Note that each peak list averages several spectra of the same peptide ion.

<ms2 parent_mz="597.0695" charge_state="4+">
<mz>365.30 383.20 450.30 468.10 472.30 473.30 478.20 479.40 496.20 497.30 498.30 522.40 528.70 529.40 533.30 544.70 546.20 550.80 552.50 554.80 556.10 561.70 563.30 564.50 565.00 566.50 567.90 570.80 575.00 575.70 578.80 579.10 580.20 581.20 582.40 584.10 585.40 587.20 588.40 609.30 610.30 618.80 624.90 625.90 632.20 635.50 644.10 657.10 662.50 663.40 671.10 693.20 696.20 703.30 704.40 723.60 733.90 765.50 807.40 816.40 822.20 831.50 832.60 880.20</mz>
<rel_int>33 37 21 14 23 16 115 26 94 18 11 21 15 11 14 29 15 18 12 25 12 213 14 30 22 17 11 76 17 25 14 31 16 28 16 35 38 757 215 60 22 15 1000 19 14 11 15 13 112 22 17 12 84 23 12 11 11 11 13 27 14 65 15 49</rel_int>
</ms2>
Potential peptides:
1) EGLTIIPPYDHPHVLAGQGTAAK, confident
Molecular formula: C108H169N29O32
Share of listed intensity explained: 67%
Marked peaks:
mz,ion
703.30,y8
816.40,y9
831.50,y16++
880.20,y17++
587.20,y17+++
624.90,y18+++
662.50,y19+++
696.20,y20+++
561.70,b15+++
383.20,b4-H2O
496.20,b5-H2O
609.30,b6-H2O
497.30,b5-H2O isotope
610.30,b6-H2O isotope
704.40,y8 isotope

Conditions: Species sampled: Schizosaccharomyces pombe. Method used for fragmentation: CID. Expect fragment mass errors of up to 0.5 m/z.